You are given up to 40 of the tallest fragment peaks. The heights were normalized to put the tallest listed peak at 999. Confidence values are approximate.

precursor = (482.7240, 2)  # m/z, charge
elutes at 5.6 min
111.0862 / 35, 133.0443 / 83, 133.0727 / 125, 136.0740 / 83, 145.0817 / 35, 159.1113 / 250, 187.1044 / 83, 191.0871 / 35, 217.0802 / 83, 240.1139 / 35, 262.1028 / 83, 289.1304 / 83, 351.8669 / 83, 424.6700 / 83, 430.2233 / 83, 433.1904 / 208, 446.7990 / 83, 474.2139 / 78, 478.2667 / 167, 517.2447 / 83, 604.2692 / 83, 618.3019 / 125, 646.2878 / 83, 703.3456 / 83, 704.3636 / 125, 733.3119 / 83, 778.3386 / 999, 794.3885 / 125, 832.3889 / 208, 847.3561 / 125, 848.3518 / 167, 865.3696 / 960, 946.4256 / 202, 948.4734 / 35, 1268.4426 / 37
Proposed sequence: VSC(cam)KLDEN
Certainty: almost certain
Mods: carbamidomethylation on C3
Formula: C38H65N11O16S
Monoisotopic mass: 963.4331 Da
Precursor error: +0.3 ppm
Cleavages seen: 5 of 7
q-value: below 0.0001
Measured neutral mass: 963.433 Da
Stretches of unproven order: K4-D6
Assigned peaks:
111.0862 / 35 none, 133.0443 / 83 Imm-C(cam), 133.0727 / 125 none, 136.0740 / 83 none, 145.0817 / 35 none, 159.1113 / 250 a2, 187.1044 / 83 b2, 191.0871 / 35 none, 217.0802 / 83 none, 240.1139 / 35 none, 262.1028 / 83 y2, 289.1304 / 83 int(C(cam)K), 351.8669 / 83 none, 424.6700 / 83 y7-NH3 2+, 430.2233 / 83 none, 433.1904 / 208 y7 2+, 446.7990 / 83 none, 474.2139 / 78 precursor-NH3 2+, 478.2667 / 167 none, 517.2447 / 83 int(C(cam)KLD), 604.2692 / 83 none, 618.3019 / 125 y5, 646.2878 / 83 none, 703.3456 / 83 b6, 704.3636 / 125 none, 733.3119 / 83 none, 778.3386 / 999 y6, 794.3885 / 125 none, 832.3889 / 208 b7, 847.3561 / 125 y7-H2O, 848.3518 / 167 y7-NH3, 865.3696 / 960 y7, 946.4256 / 202 none, 948.4734 / 35 none, 1268.4426 / 37 none

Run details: Recorded for this sample: organism: Schwanniomyces etchellsii; strain: CECT 11406; material: yeast cells. Digestion protease: trypsin. Data were collected on TripleTOF 6600+.